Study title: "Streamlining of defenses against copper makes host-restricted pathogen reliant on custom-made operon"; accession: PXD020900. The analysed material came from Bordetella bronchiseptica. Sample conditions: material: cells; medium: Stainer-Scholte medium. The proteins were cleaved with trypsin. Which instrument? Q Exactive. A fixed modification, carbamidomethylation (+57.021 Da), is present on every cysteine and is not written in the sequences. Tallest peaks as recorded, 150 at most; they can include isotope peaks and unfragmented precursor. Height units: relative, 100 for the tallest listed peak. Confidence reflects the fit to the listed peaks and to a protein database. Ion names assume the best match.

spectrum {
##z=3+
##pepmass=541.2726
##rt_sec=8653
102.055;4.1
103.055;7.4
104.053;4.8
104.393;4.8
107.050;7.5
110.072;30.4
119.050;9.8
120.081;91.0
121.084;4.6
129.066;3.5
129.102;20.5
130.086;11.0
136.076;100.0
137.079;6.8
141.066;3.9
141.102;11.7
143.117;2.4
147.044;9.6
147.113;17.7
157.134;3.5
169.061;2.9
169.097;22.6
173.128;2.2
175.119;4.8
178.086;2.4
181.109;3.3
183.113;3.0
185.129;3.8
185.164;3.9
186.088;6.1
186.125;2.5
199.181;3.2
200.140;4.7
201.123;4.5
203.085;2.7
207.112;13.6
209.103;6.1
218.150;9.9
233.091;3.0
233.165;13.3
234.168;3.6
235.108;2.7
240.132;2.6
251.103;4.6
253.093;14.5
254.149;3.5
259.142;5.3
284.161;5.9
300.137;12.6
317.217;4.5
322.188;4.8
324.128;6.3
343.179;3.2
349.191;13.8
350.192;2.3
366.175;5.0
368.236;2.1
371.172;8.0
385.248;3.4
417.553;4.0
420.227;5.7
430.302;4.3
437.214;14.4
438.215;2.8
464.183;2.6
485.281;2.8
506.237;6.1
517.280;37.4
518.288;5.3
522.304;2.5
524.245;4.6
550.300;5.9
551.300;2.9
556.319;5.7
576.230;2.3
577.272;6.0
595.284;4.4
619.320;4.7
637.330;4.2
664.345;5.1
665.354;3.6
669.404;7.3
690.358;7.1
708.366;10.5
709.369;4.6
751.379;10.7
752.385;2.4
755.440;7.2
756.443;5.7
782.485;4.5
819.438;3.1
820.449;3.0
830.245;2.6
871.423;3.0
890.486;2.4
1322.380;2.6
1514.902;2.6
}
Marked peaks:
mz,ion
104.05,imm M
110.07,imm H
120.08,imm F
121.08,imm F iso1
129.10,y1-H2O
130.09,y1-NH3
136.08,imm Y
137.08,imm Y iso1
141.10,internal PA-CO
147.11,y1
157.13,a2
169.10,internal PA
181.11,internal AH-CO
185.13,b2
200.14,y2-H2O
201.12,y2-NH3
203.09,internal AM
207.11,internal AY-CO
209.10,internal AH
218.15,y2
233.09,internal YS-H2O
235.11,internal AY
251.10,internal YS
253.09,internal HD
259.14,y5++
300.14,internal PAM
322.19,b3
324.13,internal AHD
349.19,y3
350.19,y3 iso1
366.18,internal HDI
371.17,internal PAMA
420.23,y4
437.21,b4
438.22,b4 iso1
517.28,y5
518.29,y5 iso1
522.30,a5
550.30,b5
551.30,b5 iso1
619.32,b6-H2O
637.33,b6
664.35,y6
665.35,y6 iso1
690.36,b7-H2O
708.37,b7
709.37,b7 iso1
751.38,y7
752.39,y7 iso1
871.42,b8
Ranked matches:
1) IAHDISAYSFPAMAK	very strong, 99%
Mods: none | Molecular formula: C74H112N18O21S | Calculated monoisotopic mass: 1620.7970 Da | Cleavages seen: 13 of 14 | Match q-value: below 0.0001 | Protein match: Enoyl-[acyl-carrier-protein] reductase [NADH] (fabI, A0ABR4RI26) | Neutral mass: 1620.796 Da | Residues whose order the peaks leave open: I1-A2